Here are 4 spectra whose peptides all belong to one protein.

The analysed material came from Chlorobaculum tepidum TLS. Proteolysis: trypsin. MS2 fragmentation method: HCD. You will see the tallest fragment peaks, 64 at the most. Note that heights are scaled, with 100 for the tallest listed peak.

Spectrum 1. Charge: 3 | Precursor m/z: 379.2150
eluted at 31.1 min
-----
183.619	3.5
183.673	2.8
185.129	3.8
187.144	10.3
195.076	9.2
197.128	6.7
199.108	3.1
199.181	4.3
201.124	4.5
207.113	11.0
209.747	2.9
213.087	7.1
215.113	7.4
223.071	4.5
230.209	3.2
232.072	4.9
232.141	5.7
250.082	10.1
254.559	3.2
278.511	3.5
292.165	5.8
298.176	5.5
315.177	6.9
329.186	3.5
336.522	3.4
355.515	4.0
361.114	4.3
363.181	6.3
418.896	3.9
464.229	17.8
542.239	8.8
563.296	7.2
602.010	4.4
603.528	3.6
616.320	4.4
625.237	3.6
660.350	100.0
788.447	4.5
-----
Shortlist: {"LAYKPVTMGR": "99%"}
Matched peaks: {"b2": 185.129, "int. PV": 197.128, "int. VT": 201.124, "y2-NH3": 215.113, "y2": 232.141, "int. YK": 292.165, "int. PVT": 298.176, "y3": 363.181, "y4": 464.229, "y5": 563.296, "y6": 660.350, "y7": 788.447}

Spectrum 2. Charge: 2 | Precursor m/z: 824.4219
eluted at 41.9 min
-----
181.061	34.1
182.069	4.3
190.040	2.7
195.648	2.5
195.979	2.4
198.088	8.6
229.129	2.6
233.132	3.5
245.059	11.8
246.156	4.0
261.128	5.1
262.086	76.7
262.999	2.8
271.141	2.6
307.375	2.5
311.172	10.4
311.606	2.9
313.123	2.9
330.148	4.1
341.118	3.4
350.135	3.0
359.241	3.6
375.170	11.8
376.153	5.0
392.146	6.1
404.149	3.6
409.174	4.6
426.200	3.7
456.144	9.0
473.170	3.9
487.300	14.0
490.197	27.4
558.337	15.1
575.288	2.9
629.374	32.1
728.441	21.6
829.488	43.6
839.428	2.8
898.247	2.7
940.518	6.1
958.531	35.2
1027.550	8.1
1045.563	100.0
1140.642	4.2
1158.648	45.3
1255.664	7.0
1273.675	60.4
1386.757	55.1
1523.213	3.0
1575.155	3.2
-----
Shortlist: {"NM[+15.9949]LDLSETVAAGALAR": "99%"}
Matched peaks: {"b2-CH4SO": 198.088, "y2-NH3": 229.129, "int. M[+15.9949]L-CO": 233.132, "b2-NH3": 245.059, "y2": 246.156, "int. M[+15.9949]L": 261.128, "b2": 262.086, "int. AAGA": 271.141, "b3-CH4SO": 311.172, "y3": 359.241, "b3": 375.170, "int. M[+15.9949]LD": 376.153, "b4-CH4SO": 426.200, "b4-NH3": 473.170, "y5": 487.300, "b4": 490.197, "y6": 558.337, "y7": 629.374, "y8": 728.441, "y9": 829.488, "y10-H2O": 940.518, "y10": 958.531, "y11-H2O": 1027.550, "y11": 1045.563, "y12-H2O": 1140.642, "y12": 1158.648, "y13-H2O": 1255.664, "y13": 1273.675, "y14": 1386.757}

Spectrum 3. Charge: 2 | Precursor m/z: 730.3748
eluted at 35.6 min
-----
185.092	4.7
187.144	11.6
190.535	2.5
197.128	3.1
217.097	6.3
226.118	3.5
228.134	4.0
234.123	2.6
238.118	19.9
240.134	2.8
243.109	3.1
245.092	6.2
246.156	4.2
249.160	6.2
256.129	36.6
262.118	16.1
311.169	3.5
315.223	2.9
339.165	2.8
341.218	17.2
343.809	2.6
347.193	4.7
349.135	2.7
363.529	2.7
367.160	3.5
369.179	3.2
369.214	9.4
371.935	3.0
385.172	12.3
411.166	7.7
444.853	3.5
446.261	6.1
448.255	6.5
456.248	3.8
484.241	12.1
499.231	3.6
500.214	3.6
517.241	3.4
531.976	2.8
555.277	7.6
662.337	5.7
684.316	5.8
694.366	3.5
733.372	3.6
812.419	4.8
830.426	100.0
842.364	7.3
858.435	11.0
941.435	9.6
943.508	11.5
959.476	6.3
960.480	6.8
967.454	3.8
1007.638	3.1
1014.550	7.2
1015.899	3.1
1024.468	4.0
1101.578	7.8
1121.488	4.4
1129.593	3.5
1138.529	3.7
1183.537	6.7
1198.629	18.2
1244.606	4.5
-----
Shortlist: {"FNPSAIPASEVAEK": "99%"}
Matched peaks: {"int. PS": 185.092, "a2": 234.123, "int. PSA-H2O": 238.118, "b2-NH3": 245.092, "int. PSA": 256.129, "b2": 262.118, "y3": 347.193, "int. PSAI": 369.214, "int. PASE": 385.172, "y4": 446.261, "int. PASEV": 484.241, "b5-H2O": 499.231, "b5-NH3": 500.214, "b5": 517.241, "int. PASEVA": 555.277, "y6": 662.337, "y7": 733.372, "y8-H2O": 812.419, "y8": 830.426, "y9": 943.508, "y10": 1014.550, "y11": 1101.578, "y12": 1198.629}

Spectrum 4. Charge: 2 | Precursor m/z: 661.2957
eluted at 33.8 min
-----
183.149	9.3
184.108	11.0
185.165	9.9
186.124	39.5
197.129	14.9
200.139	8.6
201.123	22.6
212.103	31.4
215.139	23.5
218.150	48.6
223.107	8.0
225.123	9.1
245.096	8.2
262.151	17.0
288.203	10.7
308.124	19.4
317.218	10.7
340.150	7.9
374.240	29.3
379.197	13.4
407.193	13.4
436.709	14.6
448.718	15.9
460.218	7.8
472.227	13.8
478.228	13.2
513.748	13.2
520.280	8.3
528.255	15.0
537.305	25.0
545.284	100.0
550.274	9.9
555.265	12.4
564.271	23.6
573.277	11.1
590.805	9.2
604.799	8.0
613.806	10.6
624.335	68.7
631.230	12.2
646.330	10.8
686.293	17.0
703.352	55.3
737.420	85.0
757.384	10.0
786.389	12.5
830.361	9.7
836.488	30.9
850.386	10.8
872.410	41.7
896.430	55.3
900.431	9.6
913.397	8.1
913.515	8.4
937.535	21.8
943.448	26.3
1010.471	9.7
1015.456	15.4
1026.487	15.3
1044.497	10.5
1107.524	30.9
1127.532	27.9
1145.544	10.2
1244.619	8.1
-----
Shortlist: {"ELDNM[+15.9949]GTPWSR": "99%"}
Matched peaks: {"a2": 215.139, "b2-H2O": 225.123, "y2": 262.151, "b3-H2O": 340.150, "y4-NH3": 528.255, "y4": 545.284, "y5": 646.330, "y6": 703.352, "y7-CH4SO": 786.389, "y7": 850.386, "y8-CH4SO": 900.431, "y9-CH4SO": 1015.456}
Looks chimeric with: IKDREDDATTVISYGVAK (3+), giving y2 218.150, y3 317.218, y4 374.240, y5 537.305, y6 624.335, y7 737.420, b6 757.384, y8 836.488, b7 872.410, y9 937.535, b8 943.448, b9 1044.497, b10 1145.544, b11 1244.619

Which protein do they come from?
succinate dehydrogenase (CT2042, Q8KAV9).

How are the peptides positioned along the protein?
ELDNMGTPWSR (97-107), FNPSAIPASEVAEK (408-421), NMLDLSETVAAGALAR (500-515), LAYKPVTMGR (550-559).

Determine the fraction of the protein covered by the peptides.
Out of 567 residues, 51; that is 9%.